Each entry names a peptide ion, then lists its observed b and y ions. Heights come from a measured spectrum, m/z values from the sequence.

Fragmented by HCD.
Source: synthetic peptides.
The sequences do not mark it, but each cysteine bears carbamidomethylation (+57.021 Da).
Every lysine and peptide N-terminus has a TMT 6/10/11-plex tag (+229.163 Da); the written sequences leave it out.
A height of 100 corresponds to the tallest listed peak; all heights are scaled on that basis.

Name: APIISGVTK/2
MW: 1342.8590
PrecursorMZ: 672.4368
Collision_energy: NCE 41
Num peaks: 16
301.207 100 b1
376.276 38 y1
398.260 19 b2
477.323 47 y2
511.344 35 b3
576.392 14 y3
624.428 20 b4
633.413 31 y4
711.460 10 b5
720.445 59 y5
768.482 13 b6
833.529 34 y6
867.550 10 b7
946.613 7 y7
968.598 3 b8
1043.666 44 y8

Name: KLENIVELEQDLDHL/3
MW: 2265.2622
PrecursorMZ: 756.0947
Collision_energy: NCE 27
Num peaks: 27
269.161 100 y2
294.218 5 b1 2+
350.760 4 b2 2+
384.188 30 y3
415.281 26 b3 2+
472.302 25 b4 2+
497.272 27 y4
528.845 52 b5 2+
578.379 59 b6 2+
587.428 2 b1
612.299 7 y5
642.900 61 b7 2+
699.442 45 b8 2+
740.357 12 y6
763.963 50 b9 2+
827.993 13 b10 2+
869.400 9 y7
885.506 58 b11 2+
942.048 12 b12 2+
982.484 9 y8
999.562 86 b13 2+
1111.527 13 y9
1155.750 4 b6
1210.595 9 y10
1284.793 3 b7
1397.877 2 b8
1437.722 3 y12

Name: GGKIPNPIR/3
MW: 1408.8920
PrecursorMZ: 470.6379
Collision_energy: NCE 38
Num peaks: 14
175.119 53 y1
287.192 2 b1
351.239 14 b3 2+
385.256 7 y3
407.781 48 b4 2+
456.308 2 b5 2+
513.329 100 b6 2+
561.855 8 b7 2+
562.361 6 y8 2+
596.352 12 y5
618.397 9 b8 2+
709.436 2 y6
814.555 1 b4
1025.651 1 b6

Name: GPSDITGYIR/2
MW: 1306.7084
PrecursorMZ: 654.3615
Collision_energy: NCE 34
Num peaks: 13
175.119 86 y1
287.192 33 b1
288.203 8 y2
508.288 5 y4
586.303 100 b4
609.336 8 y5
699.387 19 b5
722.420 92 y6
800.435 14 b6
837.446 6 y7
857.457 44 b7
1020.520 43 b8
1021.531 44 y9

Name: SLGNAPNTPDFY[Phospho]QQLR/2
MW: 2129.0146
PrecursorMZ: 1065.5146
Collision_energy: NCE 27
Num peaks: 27
175.119 30 y1
288.203 7 y2
317.202 20 b1
416.262 4 y3
430.286 27 b2
487.308 13 b3
544.320 5 y4
601.351 41 b4
672.388 100 b5
729.824 4 y11 2+
769.441 2 b6
787.350 4 y5
883.484 14 b7
907.417 2 y15 2+
934.418 41 y6
984.531 29 b8
1146.498 26 y8
1196.611 24 b10
1247.546 7 y9
1343.679 3 b11
1361.589 4 y10
1458.641 33 y11
1529.678 6 y12
1643.721 3 y13
1700.743 4 y14
1813.827 2 y15
1955.910 2 b15

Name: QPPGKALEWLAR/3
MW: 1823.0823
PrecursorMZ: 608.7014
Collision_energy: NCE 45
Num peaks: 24
175.119 99 y1
246.156 11 y2
358.229 100 b1
359.240 19 y3
394.227 2 y6 2+
455.282 8 b2
483.810 14 b5 2+
519.329 19 b6 2+
545.319 41 y4
575.871 11 b7 2+
608.374 11 y8 2+
636.885 7 y9 2+
640.392 32 b8 2+
674.362 11 y5
685.411 43 y10 2+
733.432 7 b9 2+
733.938 33 y11 2+
787.446 11 y6
789.974 3 b10 2+
825.493 16 b11 2+
858.483 18 y7
1272.763 7 y9
1369.815 13 y10
1466.868 6 y11

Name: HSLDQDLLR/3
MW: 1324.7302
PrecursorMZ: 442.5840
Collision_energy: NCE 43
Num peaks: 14
175.119 63 y1
184.118 35 b1 2+
227.634 20 b2 2+
288.203 23 y2
341.690 7 b4 2+
367.229 100 b1
401.287 45 y3
454.261 62 b2
516.314 21 y4
567.345 4 b3
644.373 15 y5
682.372 8 b4
759.400 11 y6
925.458 1 b6

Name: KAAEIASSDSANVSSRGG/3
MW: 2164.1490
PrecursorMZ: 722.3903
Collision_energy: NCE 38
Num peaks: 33
289.162 1 y3
294.218 5 b1 2+
329.736 8 b2 2+
365.255 16 b3 2+
376.194 3 y4
429.776 100 b4 2+
463.226 13 y5
486.318 38 b5 2+
521.837 34 b6 2+
562.294 6 y6
565.353 14 b7 2+
587.428 3 b1
608.869 3 b8 2+
658.465 1 b2
666.382 25 b9 2+
676.337 9 y7
709.898 11 b10 2+
729.502 2 b3
745.417 6 b11 2+
747.374 6 y8
802.438 7 b12 2+
834.406 23 y9
851.972 1 b13 2+
858.545 9 b4
949.433 7 y10
971.629 3 b5
1036.465 8 y11
1042.666 2 b6
1123.497 14 y12
1194.535 13 y13
1307.619 4 y14
1436.661 1 y15
1578.735 1 y17